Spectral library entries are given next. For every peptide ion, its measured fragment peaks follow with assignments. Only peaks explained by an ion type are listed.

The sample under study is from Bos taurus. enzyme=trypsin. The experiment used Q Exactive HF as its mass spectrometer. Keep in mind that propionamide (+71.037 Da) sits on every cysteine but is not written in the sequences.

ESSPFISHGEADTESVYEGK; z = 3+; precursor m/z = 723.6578
189.087 ... 0.202 a2+
199.072 ... 0.347 b2-H2O+
204.135 ... 0.680 y2+
217.135 ... 0.326 int PF-CO
225.098 ... 0.233 int SH
245.128 ... 0.425 int PF
315.165 ... 0.327 y3-H2O+
333.175 ... 0.196 y3+
383.160 ... 0.299 b4-H2O+
496.239 ... 0.732 y4+
530.220 ... 0.386 b5-H2O+
622.625 ... 0.561 y17+++
682.337 ... 1.000 y6+
711.307 ... 0.479 y13++
754.834 ... 0.459 y14++
811.375 ... 0.854 y7+
884.901 ... 0.542 y16++
912.436 ... 0.455 y8+
933.421 ... 0.577 y17++
1027.469 ... 0.290 y9+
1098.487 ... 0.261 y10+
1239.525 ... 0.290 b12-H2O+
1284.550 ... 0.303 y12+
Match confidence: very high, 99%